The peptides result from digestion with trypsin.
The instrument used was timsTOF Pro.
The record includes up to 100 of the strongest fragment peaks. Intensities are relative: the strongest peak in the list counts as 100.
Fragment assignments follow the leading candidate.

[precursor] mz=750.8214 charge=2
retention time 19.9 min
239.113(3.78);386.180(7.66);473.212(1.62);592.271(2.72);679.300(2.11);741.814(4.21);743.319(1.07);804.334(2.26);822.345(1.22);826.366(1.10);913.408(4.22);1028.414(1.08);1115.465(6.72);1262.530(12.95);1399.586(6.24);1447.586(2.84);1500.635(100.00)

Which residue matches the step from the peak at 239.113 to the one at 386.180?
The gap equals 147.067 and corresponds to phenylalanine (F), which has a residue mass of 147.068.

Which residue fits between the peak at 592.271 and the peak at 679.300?
Delta = 87.029; match: serine (S) (residue mass 87.032).

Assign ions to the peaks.
592.271 -> y5, 679.300 -> y6 +S, 826.366 -> y7 +F, 913.408 -> y8 +S, 1028.414 -> y9 +D, 1115.465 -> y10 +S, 1262.530 -> y11 +F, 1399.586 -> y12 +H, 239.113 -> b2 +TH, 386.180 -> b3 +F, 473.212 -> b4 +S, 822.345 -> b7 +DSF, 804.334 -> b7-H2O, 741.814 -> parent-H2O++, 1500.635 -> parent

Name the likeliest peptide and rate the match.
{"THFSDSFSSSENR": 0.99}

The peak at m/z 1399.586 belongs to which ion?
m/z 1399.586 is assigned as y12, that is, the last 12 residues (HFSDSFSSSENR), charge 1+.